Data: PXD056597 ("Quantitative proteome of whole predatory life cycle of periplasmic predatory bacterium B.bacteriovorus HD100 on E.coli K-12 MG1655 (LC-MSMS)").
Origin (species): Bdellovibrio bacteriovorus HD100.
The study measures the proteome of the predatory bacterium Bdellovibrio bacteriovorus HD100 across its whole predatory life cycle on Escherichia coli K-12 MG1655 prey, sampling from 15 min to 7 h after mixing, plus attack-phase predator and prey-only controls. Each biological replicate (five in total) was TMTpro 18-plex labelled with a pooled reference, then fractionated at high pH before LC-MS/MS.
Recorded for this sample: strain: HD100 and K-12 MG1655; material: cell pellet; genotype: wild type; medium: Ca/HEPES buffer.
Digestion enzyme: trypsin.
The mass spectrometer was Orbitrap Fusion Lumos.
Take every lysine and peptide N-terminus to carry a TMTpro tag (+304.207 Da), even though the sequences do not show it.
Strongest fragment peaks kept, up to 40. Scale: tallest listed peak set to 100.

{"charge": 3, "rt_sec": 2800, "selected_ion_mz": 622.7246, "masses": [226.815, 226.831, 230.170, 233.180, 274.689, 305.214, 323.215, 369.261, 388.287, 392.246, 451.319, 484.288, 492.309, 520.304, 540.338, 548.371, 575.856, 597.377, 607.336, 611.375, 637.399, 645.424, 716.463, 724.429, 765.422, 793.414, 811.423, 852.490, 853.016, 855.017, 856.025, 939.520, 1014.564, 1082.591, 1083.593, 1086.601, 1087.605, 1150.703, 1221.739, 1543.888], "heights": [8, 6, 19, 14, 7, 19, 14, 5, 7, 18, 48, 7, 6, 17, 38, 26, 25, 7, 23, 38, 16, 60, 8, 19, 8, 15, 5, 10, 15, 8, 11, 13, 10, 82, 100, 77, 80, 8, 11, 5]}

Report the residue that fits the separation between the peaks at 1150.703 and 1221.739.
With a residue mass of 71.037, alanine (A) matches the gap of 71.036.

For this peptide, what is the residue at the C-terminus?
K, lysine.

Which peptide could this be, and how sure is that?
KINDAAPPK, 0.99

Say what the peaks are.
274.689 y2^2
305.214 whole tag
323.215 y3^2
369.261 b1^2
451.319 y1
540.338 b4^2
548.371 y2
575.856 b5^2
611.375 b6^2
645.424 y3
716.463 y4
1150.703 b5
1221.739 b6

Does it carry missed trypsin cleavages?
Missed sites: 1, after K1.

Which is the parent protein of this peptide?
Putative type 4 fimbrial biogenesis protein PilM (pilM, Q6MMP1), residues 573 to 581.

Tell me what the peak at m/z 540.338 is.
m/z 540.338, ion b4^2, the first 4 residues (KIND), charge 2+.